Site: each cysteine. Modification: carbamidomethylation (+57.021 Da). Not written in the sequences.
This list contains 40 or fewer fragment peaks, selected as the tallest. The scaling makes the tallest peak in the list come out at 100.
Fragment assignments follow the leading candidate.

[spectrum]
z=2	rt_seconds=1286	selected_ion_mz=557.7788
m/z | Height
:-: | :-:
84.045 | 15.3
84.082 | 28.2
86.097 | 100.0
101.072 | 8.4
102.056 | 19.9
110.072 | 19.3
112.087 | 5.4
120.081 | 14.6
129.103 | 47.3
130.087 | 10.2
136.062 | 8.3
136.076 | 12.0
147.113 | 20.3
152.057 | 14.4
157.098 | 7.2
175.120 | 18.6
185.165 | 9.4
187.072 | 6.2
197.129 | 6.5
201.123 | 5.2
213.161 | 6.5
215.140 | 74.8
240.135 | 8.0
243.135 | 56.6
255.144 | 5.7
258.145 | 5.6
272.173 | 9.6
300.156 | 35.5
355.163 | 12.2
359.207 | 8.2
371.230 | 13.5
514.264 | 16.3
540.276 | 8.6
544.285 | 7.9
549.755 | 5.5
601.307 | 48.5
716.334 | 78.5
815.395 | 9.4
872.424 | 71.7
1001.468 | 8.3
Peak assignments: y1 = 175.12 | y2 = 272.17 | y3 = 359.21 | y5 = 544.29 | y6 = 601.31 | y7 = 716.33 | y9 = 872.42 | y10 = 1001.47 | b2 = 243.14 | b3 = 300.16 | y2-NH3 = 255.14 | a2 = 215.14 | internal-GV-CO = 129.10 | internal-GV = 157.10 | internal-EG = 187.07 | immonium E-H2O = 84.05 | immonium L/I = 86.10 | immonium Q = 101.07 | immonium E = 102.06 | immonium R-NH3 = 112.09
Top hit: LEGVDGGQSPR (secure)
Calculated mass: 1113.5415 Da; Explained intensity: 73%; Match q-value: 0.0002; From protein: Eukaryotic elongation factor 2 kinase (EEF2K, O00418); Position in protein: 10-20; Protein's organism: Homo sapiens; Precursor neutral mass: 1113.543 Da

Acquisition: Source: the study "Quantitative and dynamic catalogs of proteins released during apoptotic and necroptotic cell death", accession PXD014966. Sample origin: Homo sapiens. The sample: time: 1 h; method: label-free. The peptides result from digestion with trypsin. MS2 fragmentation method: HCD.